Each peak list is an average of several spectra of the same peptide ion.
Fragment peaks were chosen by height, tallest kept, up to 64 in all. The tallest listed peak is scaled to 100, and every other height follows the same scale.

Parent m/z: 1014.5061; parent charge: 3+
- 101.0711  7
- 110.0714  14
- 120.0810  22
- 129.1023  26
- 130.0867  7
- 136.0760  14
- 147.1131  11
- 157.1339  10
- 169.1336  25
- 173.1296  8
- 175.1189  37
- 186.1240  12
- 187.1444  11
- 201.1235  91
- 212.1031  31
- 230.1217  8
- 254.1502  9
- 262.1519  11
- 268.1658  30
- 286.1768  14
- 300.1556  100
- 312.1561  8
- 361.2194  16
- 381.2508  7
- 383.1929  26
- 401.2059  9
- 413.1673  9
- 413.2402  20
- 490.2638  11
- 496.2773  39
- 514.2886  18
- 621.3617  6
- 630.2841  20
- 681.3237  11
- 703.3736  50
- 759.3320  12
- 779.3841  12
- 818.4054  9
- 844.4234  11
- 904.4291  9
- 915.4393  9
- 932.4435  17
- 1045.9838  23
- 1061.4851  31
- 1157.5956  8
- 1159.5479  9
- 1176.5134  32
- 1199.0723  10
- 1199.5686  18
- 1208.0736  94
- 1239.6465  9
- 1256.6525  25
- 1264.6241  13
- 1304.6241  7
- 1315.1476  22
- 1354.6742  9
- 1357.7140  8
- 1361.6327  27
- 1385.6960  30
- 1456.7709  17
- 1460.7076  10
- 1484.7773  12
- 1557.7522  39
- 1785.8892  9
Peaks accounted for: {"175.1189": "y1", "186.1240": "int GK", "201.1235": "a2", "212.1031": "int PN", "254.1502": "int PVG", "262.1519": "y2", "268.1658": "int ALT-H2O", "286.1768": "int ALT", "300.1556": "b3", "361.2194": "y3", "413.2402": "b4", "490.2638": "y4", "496.2773": "b5-H2O", "514.2886": "b5", "630.2841": "int PNLPAD(+21.98)", "681.3237": "y12++", "703.3736": "y6", "779.3841": "y14++", "818.4054": "y7", "932.4435": "y8", "1045.9838": "y19++", "1061.4851": "y9", "1159.5479": "y21++", "1176.5134": "y10", "1199.0723": "y22-H2O++", "1199.5686": "y22-NH3++", "1208.0736": "y22++", "1239.6465": "b12-NH3", "1256.6525": "b12", "1264.6241": "y23++", "1304.6241": "y11", "1315.1476": "y24++", "1357.7140": "a13", "1361.6327": "y12", "1385.6960": "b13", "1456.7709": "a14", "1460.7076": "y13", "1484.7773": "b14", "1557.7522": "y14", "1785.8892": "y16"}
Match: DIALTIPNLPADEVPVGKDENDNVEVSR with a sodium ion in place of a proton (+21.982 Da); the site is not settled [confident]
Protein: Serine--tRNA ligase (serS, P0A8L1)
Protein positions: 98-125
Protein's organism: Escherichia coli

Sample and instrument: This one is from Escherichia coli. Ions fragmented via HCD.